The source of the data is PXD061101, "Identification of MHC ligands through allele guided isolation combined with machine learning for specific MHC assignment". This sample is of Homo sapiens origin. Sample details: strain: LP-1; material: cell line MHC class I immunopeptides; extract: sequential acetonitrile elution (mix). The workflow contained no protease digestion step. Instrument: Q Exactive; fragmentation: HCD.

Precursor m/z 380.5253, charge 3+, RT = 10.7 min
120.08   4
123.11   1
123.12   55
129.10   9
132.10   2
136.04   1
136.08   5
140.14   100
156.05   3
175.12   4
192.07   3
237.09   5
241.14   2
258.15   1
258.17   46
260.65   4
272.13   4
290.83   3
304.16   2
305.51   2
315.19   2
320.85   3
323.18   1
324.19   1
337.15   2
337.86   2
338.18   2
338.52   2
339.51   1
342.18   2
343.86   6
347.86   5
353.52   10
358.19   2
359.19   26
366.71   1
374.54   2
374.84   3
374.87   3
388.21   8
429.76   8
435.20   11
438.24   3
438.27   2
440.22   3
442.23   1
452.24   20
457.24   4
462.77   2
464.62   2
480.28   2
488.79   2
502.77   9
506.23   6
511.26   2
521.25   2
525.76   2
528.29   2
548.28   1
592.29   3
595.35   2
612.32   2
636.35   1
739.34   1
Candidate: DRYLARQM(ox)A
Conf.: good, 90%
Mods: oxidation on M8
Formula: C47H78N16O15S
Intensity explained: 21%
Bond coverage: 8 of 8
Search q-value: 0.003
Taxon: Homo sapiens
Residues the ladder does not order: none
Peak annotations:
immonium Y: 136.08
y(2): 237.09
b(2): 272.13
y(8)+++: 342.18
parent-CH4SO+++: 359.19
b(6)++: 388.21
b(3): 435.20
b(7)++: 452.24
y(4): 521.25
b(8)++: 525.76
y(5)-CH4SO: 528.29
b(4): 548.28
y(5): 592.29